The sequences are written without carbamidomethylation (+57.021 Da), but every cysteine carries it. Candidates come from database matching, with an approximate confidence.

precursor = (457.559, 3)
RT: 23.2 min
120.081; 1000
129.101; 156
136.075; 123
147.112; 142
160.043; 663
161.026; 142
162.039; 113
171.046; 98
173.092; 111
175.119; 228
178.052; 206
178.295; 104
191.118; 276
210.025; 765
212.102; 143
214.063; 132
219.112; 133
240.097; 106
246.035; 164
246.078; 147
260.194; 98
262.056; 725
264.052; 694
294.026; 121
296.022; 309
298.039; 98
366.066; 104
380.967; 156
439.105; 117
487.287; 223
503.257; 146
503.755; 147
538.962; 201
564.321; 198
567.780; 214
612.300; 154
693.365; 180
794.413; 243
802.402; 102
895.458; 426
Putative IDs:
- FAEQTTENFKR	confident
Modified residues: none
Calculated monoisotopic mass: 1369.6626 Da
Intensity explained: 35%
Backbone bonds with an ion: 7 of 10
Residues whose order the peaks leave open: E3-Q4, N8-K10
Fragment assignments:
175.119: y1
564.321: y4
693.365: y5
794.413: y6
895.458: y7
612.300: y10(2+)
219.112: b2
503.257: y8-H2O(2+)
503.755: y8-NH3(2+)
567.780: y9-H2O(2+)
191.118: a2
120.081: imm. F

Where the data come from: Proteins were subjected to digestion with trypsin. Spectra were acquired by HCD fragmentation; the instrument was LTQ Orbitrap Elite.